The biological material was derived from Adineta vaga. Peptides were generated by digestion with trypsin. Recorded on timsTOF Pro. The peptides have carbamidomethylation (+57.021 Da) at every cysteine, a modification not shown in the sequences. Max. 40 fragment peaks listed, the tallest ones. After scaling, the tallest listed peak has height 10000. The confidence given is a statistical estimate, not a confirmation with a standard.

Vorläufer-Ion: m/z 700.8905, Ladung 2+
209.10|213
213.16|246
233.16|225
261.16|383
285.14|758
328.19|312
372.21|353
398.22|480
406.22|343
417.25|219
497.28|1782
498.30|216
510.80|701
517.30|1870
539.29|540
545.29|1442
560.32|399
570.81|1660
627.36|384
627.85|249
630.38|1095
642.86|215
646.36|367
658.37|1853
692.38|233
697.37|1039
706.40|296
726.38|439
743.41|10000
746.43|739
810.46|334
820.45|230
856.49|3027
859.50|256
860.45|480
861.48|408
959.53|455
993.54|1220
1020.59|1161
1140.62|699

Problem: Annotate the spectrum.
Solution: y3 +IER at 417.25; y5 +QT at 646.36; y6 +P at 743.41; y6++ at 372.21; y7 +L at 856.49; y8 +H at 993.54; y8++ at 497.28; y9 +F at 1140.62; y9++ at 570.81; y10++ +I at 627.36; b2 +FI at 261.16; b4 +FH at 545.29; b5 +L at 658.37; y6-NH3 at 726.38; a2 at 233.16; a4 at 517.30; a5 at 630.38; precursor-NH3++ at 692.38; int FH at 285.14; int IFH at 398.22

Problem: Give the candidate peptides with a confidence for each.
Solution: FIFHLPQTIER (confidence 99%)

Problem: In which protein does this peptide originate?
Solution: Exocyst complex component 2 (XAT740_LOCUS2475, A0A813S6R1, Adineta ricciae), residues 339 to 349; it is shared, with other genes numbering 11.

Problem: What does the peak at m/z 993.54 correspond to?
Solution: The m/z 993.54 peak is y8, meaning the last 8 residues (HLPQTIER), charge 1+.